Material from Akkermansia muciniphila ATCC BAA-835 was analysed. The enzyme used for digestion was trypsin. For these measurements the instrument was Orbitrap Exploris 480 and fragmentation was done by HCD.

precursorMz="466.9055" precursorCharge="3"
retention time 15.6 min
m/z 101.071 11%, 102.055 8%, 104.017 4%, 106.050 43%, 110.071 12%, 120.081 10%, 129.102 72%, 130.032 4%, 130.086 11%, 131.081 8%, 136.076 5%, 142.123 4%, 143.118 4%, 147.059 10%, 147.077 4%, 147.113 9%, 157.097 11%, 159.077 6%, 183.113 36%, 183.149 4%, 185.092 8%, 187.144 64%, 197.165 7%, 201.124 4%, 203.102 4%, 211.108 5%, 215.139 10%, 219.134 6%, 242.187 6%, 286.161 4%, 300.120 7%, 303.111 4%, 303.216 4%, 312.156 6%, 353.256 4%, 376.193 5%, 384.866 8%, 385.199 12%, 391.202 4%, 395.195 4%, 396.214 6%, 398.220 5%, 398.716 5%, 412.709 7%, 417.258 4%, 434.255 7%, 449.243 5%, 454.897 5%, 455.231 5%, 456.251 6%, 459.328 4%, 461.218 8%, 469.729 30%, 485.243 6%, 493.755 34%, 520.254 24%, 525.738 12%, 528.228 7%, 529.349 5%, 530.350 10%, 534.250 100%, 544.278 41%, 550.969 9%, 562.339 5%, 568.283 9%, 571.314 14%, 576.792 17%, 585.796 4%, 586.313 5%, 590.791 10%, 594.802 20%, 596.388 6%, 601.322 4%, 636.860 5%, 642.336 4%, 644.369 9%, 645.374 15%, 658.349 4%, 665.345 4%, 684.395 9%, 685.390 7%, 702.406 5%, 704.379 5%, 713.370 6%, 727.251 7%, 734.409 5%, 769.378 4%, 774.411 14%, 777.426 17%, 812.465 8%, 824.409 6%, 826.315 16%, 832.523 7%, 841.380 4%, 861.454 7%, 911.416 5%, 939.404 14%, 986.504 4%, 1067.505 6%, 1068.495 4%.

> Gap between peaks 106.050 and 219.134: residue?
Between the peaks lies a gap of 113.084, matching leucine or isoleucine (L/I), for which the residue mass is 113.084.

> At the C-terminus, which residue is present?
S, serine.

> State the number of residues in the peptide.
The peptide is 12 residues long.

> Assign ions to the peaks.
m/z 534.250: b9^2
m/z 106.050: y1
m/z 469.729: b8^2
m/z 525.738: b9-17^2
m/z 110.071: imm(H)
m/z 590.791: b10^2
m/z 102.055: imm(E)
m/z 461.218: b8-17^2
m/z 412.709: b7^2
m/z 1067.505: b9
m/z 219.134: y2
m/z 242.187: b2
m/z 824.409: b7
m/z 201.124: y2-18

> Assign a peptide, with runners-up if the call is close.
#1 KIVCNEHNEIIS (prob. 0.99)

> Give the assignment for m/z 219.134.
mz=219.134; ion=y2; description=the last 2 residues (IS), charge 1+